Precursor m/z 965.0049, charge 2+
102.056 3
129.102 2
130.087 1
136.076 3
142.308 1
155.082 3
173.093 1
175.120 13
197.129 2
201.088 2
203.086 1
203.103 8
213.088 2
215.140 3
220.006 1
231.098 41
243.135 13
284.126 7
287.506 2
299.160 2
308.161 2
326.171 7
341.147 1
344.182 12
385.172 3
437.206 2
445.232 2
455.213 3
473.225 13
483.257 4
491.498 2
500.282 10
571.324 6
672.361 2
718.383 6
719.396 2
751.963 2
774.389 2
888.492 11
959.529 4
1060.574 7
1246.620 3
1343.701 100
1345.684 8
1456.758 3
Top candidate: TEIELPGETAGLFAPLDR
How sure: 0.99
Modified residues: none
Molecular formula: C86H137N21O29
Calculated mass: 1927.9891 Da
Share of listed intensity explained: 88%
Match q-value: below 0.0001
Precursor neutral mass: 1927.995 Da
Peak identities: y1 (175.120), y4 (500.282), y5 (571.324), y6 (718.383), y8 (888.492), y9 (959.529), y10 (1060.574), y12 (1246.620), y13 (1343.701), y13++ (672.361), y14 (1456.758), b2 (231.098), b3 (344.182), b4 (473.225), y4-NH3 (483.257), b2-H2O (213.088), b3-H2O (326.171), b4-H2O (455.213), a2 (203.103), a4 (445.232), internal PG (155.082), internal TA (173.093), internal EI-CO (215.140), internal EI (243.135), internal PGE (284.126), internal PGET (385.172), imm(E) (102.056)

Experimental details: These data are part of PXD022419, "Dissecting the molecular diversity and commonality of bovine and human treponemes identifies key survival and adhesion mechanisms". Protein digestion was performed with trypsin. MS instrument: Q Exactive.